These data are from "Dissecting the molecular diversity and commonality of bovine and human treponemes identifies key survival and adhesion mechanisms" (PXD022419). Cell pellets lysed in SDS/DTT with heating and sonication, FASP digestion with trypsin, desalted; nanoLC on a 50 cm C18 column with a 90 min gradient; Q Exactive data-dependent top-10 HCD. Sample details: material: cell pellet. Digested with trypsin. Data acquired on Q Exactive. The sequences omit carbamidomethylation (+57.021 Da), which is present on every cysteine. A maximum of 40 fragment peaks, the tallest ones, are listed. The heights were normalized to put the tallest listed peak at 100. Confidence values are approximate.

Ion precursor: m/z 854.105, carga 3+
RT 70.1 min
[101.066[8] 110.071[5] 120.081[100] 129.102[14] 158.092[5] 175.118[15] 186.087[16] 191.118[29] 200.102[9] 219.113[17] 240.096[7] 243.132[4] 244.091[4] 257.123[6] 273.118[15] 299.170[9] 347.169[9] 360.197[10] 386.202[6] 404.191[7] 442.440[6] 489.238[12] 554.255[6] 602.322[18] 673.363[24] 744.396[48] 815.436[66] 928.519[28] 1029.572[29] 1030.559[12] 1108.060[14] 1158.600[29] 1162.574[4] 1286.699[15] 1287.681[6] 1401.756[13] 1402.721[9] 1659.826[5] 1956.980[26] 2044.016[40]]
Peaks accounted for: 175.118: y1+, 360.197: y3+, 489.238: y4+, 602.322: y5+, 673.363: y6+, 744.396: y7+, 815.436: y8+, 928.519: y9+, 1029.572: y10+, 1158.600: y11+, 1286.699: y12+, 1956.980: y18+, 2044.016: y19+, 219.113: b2+, 347.169: b3+, 404.191: b4+, 158.092: y1-NH3+, 1162.574: y22-H2O++, 191.118: a2+, 186.087: internal QG, 200.102: internal AQ, 243.132: internal LE, 244.091: internal QD, 257.123: internal AQG, 273.118: internal SGQ, 299.170: internal QGL, 386.202: internal QGLS, 120.081: Imm-F
Best hit: FAQGLSGQLEQDKETLAAALENAR [confident]
Modifications: none
Molecular formula: C109H178N32O39
Matched intensity: 85%
Backbone bonds with an ion: 16 of 23
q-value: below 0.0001
Stretches of unproven order: F1-A2, G7-D12, N22-A23